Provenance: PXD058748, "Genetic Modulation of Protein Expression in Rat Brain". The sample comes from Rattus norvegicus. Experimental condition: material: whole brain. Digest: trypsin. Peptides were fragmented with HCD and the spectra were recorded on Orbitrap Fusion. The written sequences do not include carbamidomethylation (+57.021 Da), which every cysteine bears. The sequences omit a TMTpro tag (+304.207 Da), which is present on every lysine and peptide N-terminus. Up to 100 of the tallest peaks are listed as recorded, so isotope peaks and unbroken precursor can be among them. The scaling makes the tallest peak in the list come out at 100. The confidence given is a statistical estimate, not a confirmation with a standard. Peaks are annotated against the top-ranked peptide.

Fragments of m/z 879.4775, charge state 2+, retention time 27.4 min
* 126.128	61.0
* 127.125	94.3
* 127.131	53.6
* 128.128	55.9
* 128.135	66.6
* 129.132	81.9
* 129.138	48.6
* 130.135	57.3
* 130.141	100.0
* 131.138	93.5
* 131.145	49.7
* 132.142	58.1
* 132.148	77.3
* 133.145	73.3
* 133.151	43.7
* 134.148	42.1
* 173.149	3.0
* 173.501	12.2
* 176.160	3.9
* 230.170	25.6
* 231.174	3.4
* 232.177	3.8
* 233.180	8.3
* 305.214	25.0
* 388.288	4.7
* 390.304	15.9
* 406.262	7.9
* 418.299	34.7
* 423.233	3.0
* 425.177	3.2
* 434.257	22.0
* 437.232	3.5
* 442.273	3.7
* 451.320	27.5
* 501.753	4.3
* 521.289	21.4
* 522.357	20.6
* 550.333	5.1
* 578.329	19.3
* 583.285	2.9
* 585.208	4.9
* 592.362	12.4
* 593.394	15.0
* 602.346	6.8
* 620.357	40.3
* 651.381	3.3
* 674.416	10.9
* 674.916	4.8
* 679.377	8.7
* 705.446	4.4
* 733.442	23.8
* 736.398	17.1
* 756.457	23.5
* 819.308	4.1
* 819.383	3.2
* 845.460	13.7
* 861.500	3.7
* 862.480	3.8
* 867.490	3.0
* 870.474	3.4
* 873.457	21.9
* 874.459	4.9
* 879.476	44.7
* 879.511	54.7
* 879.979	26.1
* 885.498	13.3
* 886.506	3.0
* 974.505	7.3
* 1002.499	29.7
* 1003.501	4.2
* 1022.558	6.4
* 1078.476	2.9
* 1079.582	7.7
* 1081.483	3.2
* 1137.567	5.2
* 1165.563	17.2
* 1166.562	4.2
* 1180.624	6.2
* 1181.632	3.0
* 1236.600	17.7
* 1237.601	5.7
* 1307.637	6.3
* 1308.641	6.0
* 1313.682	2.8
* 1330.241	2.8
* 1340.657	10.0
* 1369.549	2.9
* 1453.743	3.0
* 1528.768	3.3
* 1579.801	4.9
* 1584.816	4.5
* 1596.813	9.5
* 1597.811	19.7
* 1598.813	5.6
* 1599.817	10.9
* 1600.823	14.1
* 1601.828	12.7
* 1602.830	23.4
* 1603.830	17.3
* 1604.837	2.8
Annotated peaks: 126.128 = reporter ion, 127.125 = reporter ion, 127.131 = reporter ion, 128.128 = reporter ion, 128.135 = reporter ion, 129.132 = reporter ion, 129.138 = reporter ion, 130.135 = reporter ion, 130.141 = reporter ion, 131.138 = reporter ion, 131.145 = reporter ion, 132.142 = reporter ion, 132.148 = reporter ion, 133.145 = reporter ion, 133.151 = reporter ion, 134.148 = reporter ion, 305.214 = intact tag, 390.304 = a1, 418.299 = b1, 425.177 = TGHE internal, 437.232 = b5++, 451.320 = y1, 501.753 = b6++, 522.357 = y2, 550.333 = a2, 578.329 = b2, 583.285 = b7++, 593.394 = y3, 651.381 = a3, 679.377 = b3, 736.398 = b4, 756.457 = y4, 845.460 = a5, 867.490 = y5-H2O, 870.474 = p-H2O++, 873.457 = b5, 874.459 = b5 iso1, 879.476 = p++, 879.979 = p++ iso1, 885.498 = y5, 886.506 = y5 iso1, 974.505 = a6, 1002.499 = b6, 1003.501 = b6 iso1, 1022.558 = y6, 1079.582 = y7, 1137.567 = a7, 1165.563 = b7, 1166.562 = b7 iso1, 1180.624 = y8, 1181.632 = y8 iso1, 1236.600 = b8, 1237.601 = b8 iso1, 1307.637 = b9, 1308.641 = b9 iso1, 1340.657 = y9
What it could be:
  LCTGHEYAAK	near certain, 99%
Modified residues: only the fixed ones | Formula: C65[13C]14H126N16[15N]4O22S | Precursor mass error: -1.3 ppm | Backbone bonds with an ion: 9 of 9 | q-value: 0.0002 | Source protein: Calcium/calmodulin-dependent protein kinase type II subunit beta (Camk2b, P08413) | Residues: 34-43 | Organism: Rattus norvegicus | Stretches of unproven order: none